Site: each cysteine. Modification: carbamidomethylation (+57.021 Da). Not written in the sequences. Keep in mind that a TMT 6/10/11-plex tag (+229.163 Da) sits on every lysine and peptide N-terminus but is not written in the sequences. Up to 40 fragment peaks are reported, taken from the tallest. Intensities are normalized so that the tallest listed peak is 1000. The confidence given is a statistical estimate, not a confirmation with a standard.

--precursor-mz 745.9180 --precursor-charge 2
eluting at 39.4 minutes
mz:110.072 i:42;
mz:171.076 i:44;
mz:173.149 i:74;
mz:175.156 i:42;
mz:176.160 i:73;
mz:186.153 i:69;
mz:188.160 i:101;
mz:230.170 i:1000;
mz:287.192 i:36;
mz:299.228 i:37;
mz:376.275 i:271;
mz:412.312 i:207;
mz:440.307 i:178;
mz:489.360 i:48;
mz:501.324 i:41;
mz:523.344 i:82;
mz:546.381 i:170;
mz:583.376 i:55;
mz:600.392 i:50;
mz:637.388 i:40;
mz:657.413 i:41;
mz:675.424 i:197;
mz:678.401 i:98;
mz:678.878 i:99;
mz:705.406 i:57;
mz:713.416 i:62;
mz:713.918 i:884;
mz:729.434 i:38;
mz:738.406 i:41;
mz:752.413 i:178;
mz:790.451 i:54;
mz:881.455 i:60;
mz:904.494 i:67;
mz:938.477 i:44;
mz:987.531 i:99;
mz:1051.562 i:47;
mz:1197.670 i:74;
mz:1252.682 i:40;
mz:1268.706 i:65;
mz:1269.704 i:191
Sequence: PLM(ox)NDEGLK
P(correct): 0.99
Precursor mass error: -0.1 ppm
Source protein: Aldehyde dehydrogenase, dimeric NADP-preferring (ALDH3A1, P30838)
Residues: 432-440
Fragment annotation:
mz:110.072 i:42 assignment:unassigned;
mz:171.076 i:44 assignment:unassigned;
mz:173.149 i:74 assignment:unassigned;
mz:175.156 i:42 assignment:unassigned;
mz:176.160 i:73 assignment:unassigned;
mz:186.153 i:69 assignment:unassigned;
mz:188.160 i:101 assignment:unassigned;
mz:230.170 i:1000 assignment:intact tag;
mz:287.192 i:36 assignment:unassigned;
mz:299.228 i:37 assignment:a1+;
mz:376.275 i:271 assignment:y1+;
mz:412.312 i:207 assignment:a2+;
mz:440.307 i:178 assignment:b2+;
mz:489.360 i:48 assignment:y2+;
mz:501.324 i:41 assignment:unassigned;
mz:523.344 i:82 assignment:b3-CH4SO+;
mz:546.381 i:170 assignment:y3+;
mz:583.376 i:55 assignment:unassigned;
mz:600.392 i:50 assignment:unassigned;
mz:637.388 i:40 assignment:b4-CH4SO+;
mz:657.413 i:41 assignment:y4-H2O+;
mz:675.424 i:197 assignment:y4+;
mz:678.401 i:98 assignment:unassigned;
mz:678.878 i:99 assignment:unassigned;
mz:705.406 i:57 assignment:unassigned;
mz:713.416 i:62 assignment:unassigned;
mz:713.918 i:884 assignment:prec-CH4SO++;
mz:729.434 i:38 assignment:unassigned;
mz:738.406 i:41 assignment:unassigned;
mz:752.413 i:178 assignment:b5-CH4SO+;
mz:790.451 i:54 assignment:y5+;
mz:881.455 i:60 assignment:b6-CH4SO+;
mz:904.494 i:67 assignment:y6+;
mz:938.477 i:44 assignment:b7-CH4SO+;
mz:987.531 i:99 assignment:y7-CH4SO+;
mz:1051.562 i:47 assignment:b8-CH4SO+;
mz:1197.670 i:74 assignment:unassigned;
mz:1252.682 i:40 assignment:unassigned;
mz:1268.706 i:65 assignment:unassigned;
mz:1269.704 i:191 assignment:unassigned

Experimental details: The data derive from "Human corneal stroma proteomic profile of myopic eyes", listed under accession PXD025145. The sample was obtained from Homo sapiens. Cross-sectional case-control study comparing the corneal stroma proteome of eyes with low versus high myopia, using lenticules removed during small incision lenticule extraction surgery. Nine eyes per group were pooled into three mixtures per group, labelled with TMT and analysed together in one multiplex split into fractions; key proteins were validated by PRM. Recorded for this sample: run type: fraction series; material: corneal stroma tissue (surgical lenticule); clinical group: myopia; tmt channels: low myopia (3 pools) and high myopia (3 pools); fraction: fraction 5. The digestion used trypsin. Recorded with HCD fragmentation (instrument: Q Exactive).